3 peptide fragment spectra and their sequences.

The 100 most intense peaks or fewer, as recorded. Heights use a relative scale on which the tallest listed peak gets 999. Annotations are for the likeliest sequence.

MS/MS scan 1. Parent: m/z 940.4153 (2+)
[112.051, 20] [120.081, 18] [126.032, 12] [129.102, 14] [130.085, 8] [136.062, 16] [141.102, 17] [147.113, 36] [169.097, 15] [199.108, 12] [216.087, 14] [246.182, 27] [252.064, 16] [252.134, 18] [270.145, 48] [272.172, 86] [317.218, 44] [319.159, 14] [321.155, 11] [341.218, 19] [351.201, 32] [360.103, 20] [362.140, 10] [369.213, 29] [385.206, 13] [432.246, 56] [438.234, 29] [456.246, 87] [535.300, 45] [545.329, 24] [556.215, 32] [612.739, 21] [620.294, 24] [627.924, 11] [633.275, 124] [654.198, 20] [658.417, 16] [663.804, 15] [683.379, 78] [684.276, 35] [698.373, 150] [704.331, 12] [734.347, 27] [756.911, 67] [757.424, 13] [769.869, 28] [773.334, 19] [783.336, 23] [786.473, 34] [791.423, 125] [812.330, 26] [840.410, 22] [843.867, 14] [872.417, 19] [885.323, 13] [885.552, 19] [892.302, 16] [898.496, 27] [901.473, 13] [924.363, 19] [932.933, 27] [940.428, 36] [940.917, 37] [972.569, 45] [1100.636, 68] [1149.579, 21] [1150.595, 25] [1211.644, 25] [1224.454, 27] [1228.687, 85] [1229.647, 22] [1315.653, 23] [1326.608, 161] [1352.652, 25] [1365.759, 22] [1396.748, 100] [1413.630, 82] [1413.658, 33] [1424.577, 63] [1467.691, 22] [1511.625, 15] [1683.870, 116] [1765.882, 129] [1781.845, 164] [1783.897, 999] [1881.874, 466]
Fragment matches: 272.172 y2, 633.275 y5, 1424.577 y12, 1511.625 y13, 169.097 b2, 270.145 b3, 369.213 b4, 456.246 b5, 773.334 y7-H3PO4, 663.804 y12-H3PO4++, 1413.630 y13-H3PO4, 252.134 b3-H2O, 351.201 b4-H2O, 438.234 b5-H2O, 1149.579 b12-H3PO4, 1326.608 b13-H2O, 141.102 a2, 341.218 a4, 940.428 p++, 385.206 internal-PTVS, 940.917 p++ M+1, 1150.595 b12-H3PO4 M+1
Sequences that fit: {"APTVSPVEEVS[Phospho]APPS[Phospho]PR": "99%"}
Mods: phosphorylation on S11 and phosphorylation on S15
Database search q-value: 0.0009

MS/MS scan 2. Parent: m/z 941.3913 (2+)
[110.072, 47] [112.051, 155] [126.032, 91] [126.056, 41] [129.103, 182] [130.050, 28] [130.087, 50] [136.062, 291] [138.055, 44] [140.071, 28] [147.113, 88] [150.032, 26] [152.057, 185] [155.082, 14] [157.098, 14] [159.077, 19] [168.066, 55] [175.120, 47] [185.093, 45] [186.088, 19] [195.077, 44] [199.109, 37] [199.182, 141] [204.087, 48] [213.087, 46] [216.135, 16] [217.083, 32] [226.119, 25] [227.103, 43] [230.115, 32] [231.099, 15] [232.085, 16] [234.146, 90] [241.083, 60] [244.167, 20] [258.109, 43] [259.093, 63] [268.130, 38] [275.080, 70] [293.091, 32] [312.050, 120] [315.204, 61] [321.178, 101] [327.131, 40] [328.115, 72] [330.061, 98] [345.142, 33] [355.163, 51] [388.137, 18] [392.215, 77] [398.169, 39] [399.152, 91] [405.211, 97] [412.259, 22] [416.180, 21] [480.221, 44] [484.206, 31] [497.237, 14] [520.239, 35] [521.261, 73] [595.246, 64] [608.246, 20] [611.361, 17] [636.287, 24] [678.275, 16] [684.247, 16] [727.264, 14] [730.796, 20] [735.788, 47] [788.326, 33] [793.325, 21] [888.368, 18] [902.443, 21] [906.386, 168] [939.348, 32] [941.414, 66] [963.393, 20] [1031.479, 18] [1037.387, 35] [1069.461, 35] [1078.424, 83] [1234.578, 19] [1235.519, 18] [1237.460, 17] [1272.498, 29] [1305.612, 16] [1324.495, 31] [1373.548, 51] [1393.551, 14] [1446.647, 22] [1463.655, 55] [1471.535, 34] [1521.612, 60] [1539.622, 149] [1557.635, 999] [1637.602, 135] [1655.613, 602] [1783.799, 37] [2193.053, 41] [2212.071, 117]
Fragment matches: 147.113 y1, 234.146 y2, 321.178 y3, 392.215 y4, 521.261 y5, 636.287 y6, 1471.535 y13, 1655.613 y15, 129.103 y1-H2O, 130.087 y1-NH3, 216.135 y2-H2O, 963.393 y9-H3PO4, 1078.424 y10-H3PO4, 608.246 y11-H3PO4++, 1272.498 y12-H3PO4, 1373.548 y13-H3PO4, 727.264 y13-H2O++, 730.796 y14-H3PO4++, 1557.635 y15-H3PO4, 1637.602 y15-H2O, 199.182 a2, 157.098 internal-PS-CO, 159.077 internal-TG, 185.093 internal-PS, 231.099 internal-EE-CO, 241.083 internal-EE-H2O, 259.093 internal-EE, 480.221 internal-PSTGH, 595.246 internal-PSTGHD, 110.072 immonium H
Sequences that fit: {"LIPSTGHDS[Phospho]EEDEASSK": "99%"}
Mods: phosphorylation on S9

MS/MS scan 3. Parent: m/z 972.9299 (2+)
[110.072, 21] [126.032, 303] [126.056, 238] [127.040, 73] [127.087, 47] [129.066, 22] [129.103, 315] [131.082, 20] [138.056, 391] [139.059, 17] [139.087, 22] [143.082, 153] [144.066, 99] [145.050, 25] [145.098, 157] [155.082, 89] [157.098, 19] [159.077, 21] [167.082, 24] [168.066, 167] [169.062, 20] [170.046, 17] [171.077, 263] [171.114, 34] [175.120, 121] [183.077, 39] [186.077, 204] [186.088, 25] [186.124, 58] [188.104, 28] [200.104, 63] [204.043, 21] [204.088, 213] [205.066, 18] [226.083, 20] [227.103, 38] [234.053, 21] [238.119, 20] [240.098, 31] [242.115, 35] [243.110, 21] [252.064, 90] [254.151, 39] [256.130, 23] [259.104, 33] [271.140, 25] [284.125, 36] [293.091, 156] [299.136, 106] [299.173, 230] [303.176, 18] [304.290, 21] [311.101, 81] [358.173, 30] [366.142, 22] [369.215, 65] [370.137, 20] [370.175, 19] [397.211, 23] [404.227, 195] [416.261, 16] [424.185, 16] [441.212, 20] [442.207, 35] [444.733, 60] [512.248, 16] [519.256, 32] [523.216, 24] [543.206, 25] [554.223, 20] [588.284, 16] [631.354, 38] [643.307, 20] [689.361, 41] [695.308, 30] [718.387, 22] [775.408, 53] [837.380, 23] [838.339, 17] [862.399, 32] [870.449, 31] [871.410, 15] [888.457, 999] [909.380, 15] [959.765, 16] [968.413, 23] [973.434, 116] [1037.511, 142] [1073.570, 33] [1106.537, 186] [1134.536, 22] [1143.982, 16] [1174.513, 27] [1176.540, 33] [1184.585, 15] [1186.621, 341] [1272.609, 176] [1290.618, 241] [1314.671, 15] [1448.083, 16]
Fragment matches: 175.120 y1, 303.176 y3, 404.227 y4, 519.256 y5, 689.361 y7, 1037.511 y10, 200.104 b2, 1106.537 y11-H3PO4, 1290.618 y13-H3PO4, 183.077 b2-NH3, 254.151 internal-GVP, 259.104 internal-NSG, 358.173 internal-NSGV, 110.072 immonium H
Sequences that fit: {"AQNSGVPSS[Phospho]PNHAVDTGAR": "90%", "AQNSGVPS[Phospho]SPNHAVDTGAR": "5%"}
Mods: phosphorylation on S9

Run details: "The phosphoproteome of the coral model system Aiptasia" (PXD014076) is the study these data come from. The analysed material came from Exaiptasia diaphana. Peptides were produced with trypsin as the protease. The peak lists were processed by MaxQuant, which moves fragments of known charge to their 1+ m/z.